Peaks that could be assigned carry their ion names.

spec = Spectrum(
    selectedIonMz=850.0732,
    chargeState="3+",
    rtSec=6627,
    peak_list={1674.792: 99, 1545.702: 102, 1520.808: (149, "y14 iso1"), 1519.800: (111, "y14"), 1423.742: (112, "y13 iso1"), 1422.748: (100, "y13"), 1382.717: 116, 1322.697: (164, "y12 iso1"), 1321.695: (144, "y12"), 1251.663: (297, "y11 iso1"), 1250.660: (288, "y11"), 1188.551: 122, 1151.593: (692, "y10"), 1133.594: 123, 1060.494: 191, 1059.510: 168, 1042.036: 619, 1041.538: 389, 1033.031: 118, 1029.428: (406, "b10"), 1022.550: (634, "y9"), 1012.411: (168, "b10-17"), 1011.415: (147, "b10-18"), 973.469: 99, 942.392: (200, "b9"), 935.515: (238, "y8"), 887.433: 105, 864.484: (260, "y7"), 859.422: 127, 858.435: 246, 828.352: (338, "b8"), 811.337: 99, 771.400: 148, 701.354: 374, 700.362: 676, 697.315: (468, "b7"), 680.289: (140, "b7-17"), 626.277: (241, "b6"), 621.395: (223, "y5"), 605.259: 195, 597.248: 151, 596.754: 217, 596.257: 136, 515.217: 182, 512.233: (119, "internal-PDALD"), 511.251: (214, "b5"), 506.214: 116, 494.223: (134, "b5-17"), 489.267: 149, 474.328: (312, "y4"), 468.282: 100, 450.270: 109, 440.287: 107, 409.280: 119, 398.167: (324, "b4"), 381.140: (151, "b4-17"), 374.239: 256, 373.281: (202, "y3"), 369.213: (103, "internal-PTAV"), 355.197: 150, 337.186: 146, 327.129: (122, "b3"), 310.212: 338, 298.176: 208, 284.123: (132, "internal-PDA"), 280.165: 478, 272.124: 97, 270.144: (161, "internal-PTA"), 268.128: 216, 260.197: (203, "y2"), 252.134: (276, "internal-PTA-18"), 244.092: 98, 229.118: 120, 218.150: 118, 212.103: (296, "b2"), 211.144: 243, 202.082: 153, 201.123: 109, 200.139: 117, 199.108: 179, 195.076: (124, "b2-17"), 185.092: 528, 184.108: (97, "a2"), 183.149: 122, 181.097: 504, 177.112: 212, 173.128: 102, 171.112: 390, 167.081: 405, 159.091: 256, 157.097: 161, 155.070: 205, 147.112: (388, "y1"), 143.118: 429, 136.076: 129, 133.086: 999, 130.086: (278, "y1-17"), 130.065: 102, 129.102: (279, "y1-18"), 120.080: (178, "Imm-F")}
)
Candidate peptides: {"NPDALDAMNSPTAVESANEFTLLK": "90%"}
Theoretical neutral mass: 2547.2163 Da; Backbone bonds with an ion: 21 of 23; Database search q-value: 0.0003; Protein's organism: Marchantia polymorpha

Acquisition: Origin (species): Marchantia polymorpha. The digestion used trypsin. MS instrument: Orbitrap Exploris 480 | fragmentation: HCD.